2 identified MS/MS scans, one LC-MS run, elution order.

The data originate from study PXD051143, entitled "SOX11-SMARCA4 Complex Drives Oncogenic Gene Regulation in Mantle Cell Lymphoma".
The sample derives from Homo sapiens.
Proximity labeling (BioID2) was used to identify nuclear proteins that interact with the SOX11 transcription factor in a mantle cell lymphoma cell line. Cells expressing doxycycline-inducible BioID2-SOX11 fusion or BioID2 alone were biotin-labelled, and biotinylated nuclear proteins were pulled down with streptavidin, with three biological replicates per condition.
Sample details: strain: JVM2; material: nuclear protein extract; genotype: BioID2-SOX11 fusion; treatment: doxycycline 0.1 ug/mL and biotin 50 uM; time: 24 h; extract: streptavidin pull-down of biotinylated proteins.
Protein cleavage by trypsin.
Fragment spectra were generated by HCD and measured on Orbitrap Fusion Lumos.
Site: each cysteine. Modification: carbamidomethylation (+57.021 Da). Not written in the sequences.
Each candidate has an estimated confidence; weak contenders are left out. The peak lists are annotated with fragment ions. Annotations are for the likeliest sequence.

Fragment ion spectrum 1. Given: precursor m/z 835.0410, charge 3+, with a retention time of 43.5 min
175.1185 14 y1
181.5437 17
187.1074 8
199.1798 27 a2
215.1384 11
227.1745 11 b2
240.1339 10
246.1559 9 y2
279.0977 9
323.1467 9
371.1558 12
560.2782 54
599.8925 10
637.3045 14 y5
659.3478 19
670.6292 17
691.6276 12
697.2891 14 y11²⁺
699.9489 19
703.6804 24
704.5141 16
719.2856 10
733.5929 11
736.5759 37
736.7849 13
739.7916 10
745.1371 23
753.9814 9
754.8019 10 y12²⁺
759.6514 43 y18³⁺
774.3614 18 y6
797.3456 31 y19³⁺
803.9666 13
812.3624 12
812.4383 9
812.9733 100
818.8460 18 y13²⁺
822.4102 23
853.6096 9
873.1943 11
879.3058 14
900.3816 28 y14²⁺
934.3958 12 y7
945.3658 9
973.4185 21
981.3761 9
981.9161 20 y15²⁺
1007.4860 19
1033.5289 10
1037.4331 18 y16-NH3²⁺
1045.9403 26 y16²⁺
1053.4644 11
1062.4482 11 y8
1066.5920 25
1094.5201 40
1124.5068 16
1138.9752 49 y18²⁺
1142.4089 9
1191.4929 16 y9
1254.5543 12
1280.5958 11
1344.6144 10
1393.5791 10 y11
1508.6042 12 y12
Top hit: LLGEQYYKDAMEQCHNYNAR
Match probability: 99%
Other candidates: none
Theoretical neutral mass: 2502.1056 Da

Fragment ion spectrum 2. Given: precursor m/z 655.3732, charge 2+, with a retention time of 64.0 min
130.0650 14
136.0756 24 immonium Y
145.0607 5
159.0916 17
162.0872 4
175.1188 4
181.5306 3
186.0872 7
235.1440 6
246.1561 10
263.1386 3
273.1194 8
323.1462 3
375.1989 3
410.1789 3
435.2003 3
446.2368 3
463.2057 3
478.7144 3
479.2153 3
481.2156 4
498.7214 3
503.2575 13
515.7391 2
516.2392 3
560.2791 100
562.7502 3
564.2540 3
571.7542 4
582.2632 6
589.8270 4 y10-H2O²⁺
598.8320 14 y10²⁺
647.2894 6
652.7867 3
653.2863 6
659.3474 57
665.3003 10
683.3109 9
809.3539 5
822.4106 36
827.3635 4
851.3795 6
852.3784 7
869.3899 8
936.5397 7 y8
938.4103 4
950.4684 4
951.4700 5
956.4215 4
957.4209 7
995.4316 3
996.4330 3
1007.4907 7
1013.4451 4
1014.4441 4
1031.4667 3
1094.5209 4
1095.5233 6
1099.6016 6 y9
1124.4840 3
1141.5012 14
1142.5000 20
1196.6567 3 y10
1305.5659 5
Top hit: IPYTEFSVIIK
Match probability: 90%
Other candidates: none
Theoretical neutral mass: 1308.7329 Da
Likely also present: NAHSATTWSGQYVGGAEAR/3 at m/z 654.97, with 175.1188 [y1] | 186.0872 [b2] | 246.1561 [y2] | 323.1462 [b3] | 375.1989 [y3] | 410.1789 [b4] | 446.2368 [y4] | 481.2156 [b5] | 503.2575 [y5] | 560.2791 [y6] | 582.2632 [b6] | 659.3474 [y7] | 683.3109 [b7] | 822.4106 [y8] | 869.3899 [b8] | 950.4684 [y9] | 956.4215 [b9] | 1007.4907 [y10] | 1013.4451 [b10] | 1094.5209 [y11] | 1141.5012 [b11]